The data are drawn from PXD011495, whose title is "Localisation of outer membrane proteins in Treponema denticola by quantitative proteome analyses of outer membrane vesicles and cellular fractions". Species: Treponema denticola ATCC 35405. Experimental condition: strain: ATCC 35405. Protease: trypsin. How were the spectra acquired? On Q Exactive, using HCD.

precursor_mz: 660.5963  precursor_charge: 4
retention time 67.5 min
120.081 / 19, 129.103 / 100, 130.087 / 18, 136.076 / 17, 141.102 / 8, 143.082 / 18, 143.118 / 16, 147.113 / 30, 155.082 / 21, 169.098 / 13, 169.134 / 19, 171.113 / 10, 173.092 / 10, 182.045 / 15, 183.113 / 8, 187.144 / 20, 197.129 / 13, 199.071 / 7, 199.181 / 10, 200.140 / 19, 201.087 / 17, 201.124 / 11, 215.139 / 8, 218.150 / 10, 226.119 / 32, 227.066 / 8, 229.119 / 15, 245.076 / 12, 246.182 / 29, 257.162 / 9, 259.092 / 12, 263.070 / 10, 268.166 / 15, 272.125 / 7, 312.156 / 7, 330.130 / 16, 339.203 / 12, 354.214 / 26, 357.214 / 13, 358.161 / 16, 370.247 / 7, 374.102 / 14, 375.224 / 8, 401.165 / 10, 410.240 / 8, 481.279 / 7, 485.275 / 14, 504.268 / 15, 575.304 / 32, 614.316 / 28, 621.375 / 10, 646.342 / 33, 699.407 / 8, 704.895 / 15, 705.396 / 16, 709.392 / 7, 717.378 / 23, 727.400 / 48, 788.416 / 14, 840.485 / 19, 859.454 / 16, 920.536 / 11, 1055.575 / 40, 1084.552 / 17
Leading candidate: KAGLDELLEDM(+15.99)PGAKPVAAAAAEEVK
Probability: 0.99
PTMs: oxidation on M11
Elemental formula: C114H191N29O40S
Theoretical neutral mass: 2638.3524 Da
Precursor error: +1.4 ppm
Order taken from the database: K1-A2, E9-D10, P12-K15, P16-V17
Peak assignments:
147.113	y1+
246.182	y2+
375.224	y3+
504.268	y4+
575.304	y5+
646.342	y6+
717.378	y7+
788.416	y8+
859.454	y9+
1055.575	y11+
704.895	y15++
200.140	b2+
257.162	b3+
370.247	b4+
485.275	b5+
614.316	b6+
727.400	b7+
840.485	b8+
1084.552	b10+
129.103	y1-H2O+
130.087	y1-NH3+
357.214	y3-H2O+
183.113	b2-NH3+
120.081	b3-H2O++
709.392	b7-H2O+
699.407	a7+
143.082	internal AA
143.118	internal GL-CO
155.082	internal PG
169.134	internal PV-CO
171.113	internal GL
173.092	internal AE-CO
197.129	internal PV
201.087	internal AE
201.124	internal LD-CO
226.119	internal PGA
227.066	internal DE-H2O
229.119	internal LD
245.076	internal DE
259.092	internal EE
263.070	internal DM(+15.99)
268.166	internal PVA
272.125	internal AAE
330.130	internal AEE
339.203	internal PVAA
354.214	internal PGAK
358.161	internal LDE
401.165	internal AAEE
410.240	internal PVAAA
481.279	internal PVAAAA
705.396	y15++ isotope